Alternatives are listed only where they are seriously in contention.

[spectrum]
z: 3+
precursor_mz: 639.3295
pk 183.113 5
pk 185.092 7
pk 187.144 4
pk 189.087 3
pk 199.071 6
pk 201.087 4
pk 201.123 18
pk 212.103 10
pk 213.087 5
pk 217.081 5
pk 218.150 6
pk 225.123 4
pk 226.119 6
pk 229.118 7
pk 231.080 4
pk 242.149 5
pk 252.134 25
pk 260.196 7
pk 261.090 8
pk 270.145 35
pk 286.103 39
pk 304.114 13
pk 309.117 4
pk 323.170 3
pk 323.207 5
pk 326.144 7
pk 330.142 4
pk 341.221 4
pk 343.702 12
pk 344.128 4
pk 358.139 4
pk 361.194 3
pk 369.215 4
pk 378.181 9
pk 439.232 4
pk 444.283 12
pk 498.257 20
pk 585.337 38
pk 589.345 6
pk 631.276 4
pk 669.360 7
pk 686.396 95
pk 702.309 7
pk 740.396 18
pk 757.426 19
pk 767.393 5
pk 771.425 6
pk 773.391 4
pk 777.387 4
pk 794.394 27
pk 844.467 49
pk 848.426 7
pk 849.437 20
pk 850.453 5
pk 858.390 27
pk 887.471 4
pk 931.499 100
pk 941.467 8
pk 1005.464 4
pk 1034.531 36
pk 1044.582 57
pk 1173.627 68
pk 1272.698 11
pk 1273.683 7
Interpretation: SSEAPATVELSSAPSAQKR - 98%
PTMs: none; Backbone bonds with an ion: 10 of 18; Source protein: Transcription factor E2F7 (E2F7, Q96AV8); Residues: 577-595; Taxon: Homo sapiens; Measured neutral mass: 1914.967 Da; Stretches of unproven order: S1-E3, P5-T7, S15-R19
Peak identities: 183.113 is int TV-H2O, 185.092 is int PS, 189.087 is int SE-CO, 199.071 is int SE-H2O, 201.087 is int EA, 201.123 is int TV, 217.081 is int SE, 229.118 is int VE, 252.134 is int PAT-H2O, 270.145 is int PAT, 286.103 is b3-H2O, 304.114 is b3, 343.702 is y6++, 369.215 is int PATV, 498.257 is int PATVE, 589.345 is y5, 686.396 is y6, 757.426 is y7, 771.425 is y15++, 844.467 is y8, 931.499 is y9, 1044.582 is y10, 1173.627 is y11, 1272.698 is y12

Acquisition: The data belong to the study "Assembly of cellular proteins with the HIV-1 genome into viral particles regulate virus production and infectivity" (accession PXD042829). The material is from Homo sapiens. Experimental condition: strain: SupT1; material: Flag immunoprecipitate from cell lysate. Enzyme used for proteolysis: trypsin. Analysis was carried out on Q Exactive. Fragment peaks have been charge-reduced to 1+ wherever their charge could be determined.